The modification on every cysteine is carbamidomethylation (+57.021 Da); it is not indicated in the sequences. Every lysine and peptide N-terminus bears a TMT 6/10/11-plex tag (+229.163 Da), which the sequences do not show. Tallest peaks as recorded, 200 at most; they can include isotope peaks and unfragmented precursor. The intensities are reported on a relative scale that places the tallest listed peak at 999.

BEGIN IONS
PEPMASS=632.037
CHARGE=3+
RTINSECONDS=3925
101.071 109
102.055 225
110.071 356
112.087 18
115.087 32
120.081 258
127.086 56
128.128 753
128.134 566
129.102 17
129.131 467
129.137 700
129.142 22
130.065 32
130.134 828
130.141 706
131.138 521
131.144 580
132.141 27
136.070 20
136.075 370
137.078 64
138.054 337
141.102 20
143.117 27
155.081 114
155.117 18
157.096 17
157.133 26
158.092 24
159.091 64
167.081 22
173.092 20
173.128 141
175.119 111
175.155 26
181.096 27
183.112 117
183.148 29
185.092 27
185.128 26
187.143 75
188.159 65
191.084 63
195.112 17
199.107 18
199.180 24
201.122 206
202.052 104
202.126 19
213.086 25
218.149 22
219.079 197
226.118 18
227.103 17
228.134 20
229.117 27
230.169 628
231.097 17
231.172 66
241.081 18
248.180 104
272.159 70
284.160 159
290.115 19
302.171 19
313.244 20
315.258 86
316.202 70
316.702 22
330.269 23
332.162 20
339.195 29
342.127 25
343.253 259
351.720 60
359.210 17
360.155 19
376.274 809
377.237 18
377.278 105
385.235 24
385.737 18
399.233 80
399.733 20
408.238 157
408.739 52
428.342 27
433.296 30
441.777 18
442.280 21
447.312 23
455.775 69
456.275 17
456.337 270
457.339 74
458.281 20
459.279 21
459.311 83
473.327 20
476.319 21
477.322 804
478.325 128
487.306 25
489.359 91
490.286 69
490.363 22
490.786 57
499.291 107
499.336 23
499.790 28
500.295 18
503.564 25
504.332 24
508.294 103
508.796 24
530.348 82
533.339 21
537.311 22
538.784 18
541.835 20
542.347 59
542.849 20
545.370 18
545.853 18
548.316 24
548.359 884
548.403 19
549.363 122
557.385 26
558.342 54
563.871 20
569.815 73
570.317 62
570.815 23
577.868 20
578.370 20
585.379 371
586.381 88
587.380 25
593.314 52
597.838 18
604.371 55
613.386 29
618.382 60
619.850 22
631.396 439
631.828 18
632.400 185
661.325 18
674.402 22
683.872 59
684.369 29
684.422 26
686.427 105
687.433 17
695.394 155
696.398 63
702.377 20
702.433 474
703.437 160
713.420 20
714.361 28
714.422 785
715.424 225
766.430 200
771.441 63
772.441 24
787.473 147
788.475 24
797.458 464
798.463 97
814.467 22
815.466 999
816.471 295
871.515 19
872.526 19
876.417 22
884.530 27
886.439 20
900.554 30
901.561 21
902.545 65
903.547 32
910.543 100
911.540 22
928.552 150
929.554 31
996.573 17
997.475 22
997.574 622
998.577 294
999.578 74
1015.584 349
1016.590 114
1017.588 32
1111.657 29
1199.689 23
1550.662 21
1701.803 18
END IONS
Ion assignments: y1 +K (376.274), y2 +T (477.322), y3 +A (548.359), y4 +M[Oxidation] (695.394), y5 +A (766.430), b1 +L (343.253), b2 +I (456.337), b3 +E (585.379), b4 +E (714.422), b5 +T (815.466), b6 +I (928.552), b7 +S (1015.584), y2-H2O (459.311), y3-H2O (530.348), y4-CH4SO (631.396), y4-H2O 2+ (339.195), y5-CH4SO (702.433), y7-CH4SO (902.545), b5-H2O (797.458), b6-H2O (910.543), b7-H2O (997.574), a1 (315.258), a2 (428.342), a3 (557.385), a4 (686.427), a5 (787.473), a6 (900.554), internal AT-H2O (155.081), internal IA-CO (157.133), internal AT (173.092), internal IS-CO (173.128), internal IS-H2O (183.112), internal IA (185.128), internal AM[Oxidation]-CO (191.084), internal IS (201.122), internal ET-H2O (213.086), internal AM[Oxidation] (219.079), internal ET (231.097), internal SIA (272.159), internal TIS-H2O (284.160), internal AM[Oxidation]A (290.115), internal TIS (302.171), internal IAM[Oxidation] (332.162), immonium E (102.055), tag ion (230.169), reporter ion (128.128), reporter ion (128.134), reporter ion (129.131), reporter ion (129.137), reporter ion (129.142), reporter ion (130.134), reporter ion (130.141), reporter ion (131.138), reporter ion (131.144), reporter ion 13C (132.141), internal IS 13C (202.126), tag ion 13C (231.172), y1 13C (377.278), b2 13C (457.339), y2 13C (478.325), y3 13C (549.363), b3 13C (586.381), b3 13C2 (587.380), y4-CH4SO 13C (632.400), a4 13C (687.433), y4 13C (696.398), y5-CH4SO 13C (703.437), b4 13C (715.424), a5 13C (788.475), b5-H2O 13C (798.463), b5 13C (816.471), a6 13C (901.561), y7-CH4SO 13C (903.547), b6-H2O 13C (911.540), b6 13C (929.554), b7-H2O 13C (998.577), b7-H2O 13C2 (999.578), b7 13C (1016.590), b7 13C2 (1017.588)
Proposed peptide: LIEETISIAM[Oxidation]ATK [very high, 99%]
Mods: oxidation on M10; Calculated mass: 1893.0898 Da; Intensity explained: 77%; Bond coverage: 12 of 12; Precursor neutral mass: 1893.089 Da; Order not shown by the fragments: none

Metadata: Sample species: Homo sapiens. Cells lysed in RapiGest/HEPES, reduced (DTT), alkylated (iodoacetamide), two-step trypsin digestion, iST desalting, TMT-10plex labelling, high-pH reversed-phase fractionation; nanoLC C18 on Q Exactive Plus, DDA top-10. The sample: strain: A549; material: cells; time: 3 days after transfection; medium: DMEM with 10% fetal calf serum; mixed conditions: siControl and siKMT9alpha knock-down, 4 replicates each. Peptides were produced with trypsin as the protease. Fragmentation mode: HCD.